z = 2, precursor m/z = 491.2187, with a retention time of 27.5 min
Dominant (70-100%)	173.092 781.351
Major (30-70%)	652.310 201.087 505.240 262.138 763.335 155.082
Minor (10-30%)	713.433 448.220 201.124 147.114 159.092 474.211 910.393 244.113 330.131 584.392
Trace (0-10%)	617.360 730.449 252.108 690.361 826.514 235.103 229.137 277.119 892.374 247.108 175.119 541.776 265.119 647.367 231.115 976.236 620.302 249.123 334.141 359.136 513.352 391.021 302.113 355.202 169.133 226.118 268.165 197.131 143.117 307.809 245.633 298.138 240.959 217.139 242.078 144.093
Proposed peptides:
1. AEEFGWDK: firm, 99%
Formula: C45H60N10O15
Calculated monoisotopic mass: 980.4240 Da
Precursor mass error: -1.1 ppm
Cleavages seen: 7 of 7
Cleavage: one end was not made by the enzyme
Order not fixed by the main ion series: none
Fragment assignments: 147.114 (y1 +K), 262.138 (y2 +D), 448.220 (y3 +W), 505.240 (y4 +G), 652.310 (y5 +F), 781.351 (y6 +E), 910.393 (y7 +E), 201.087 (b2 +AE), 330.131 (b3 +E), 763.335 (y6-H2O), 892.374 (y7-H2O), 173.092 (a2), 249.123 (internal EF-CO), 277.119 (internal EF), 302.113 (internal WD), 334.141 (internal EFG), 359.136 (internal GWD), 159.092 (imm W)

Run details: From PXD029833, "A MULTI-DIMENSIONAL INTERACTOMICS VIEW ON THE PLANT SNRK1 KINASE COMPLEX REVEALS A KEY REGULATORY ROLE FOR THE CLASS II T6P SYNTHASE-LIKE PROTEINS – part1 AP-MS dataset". Organism(s): Arabidopsis thaliana. Protease used: trypsin.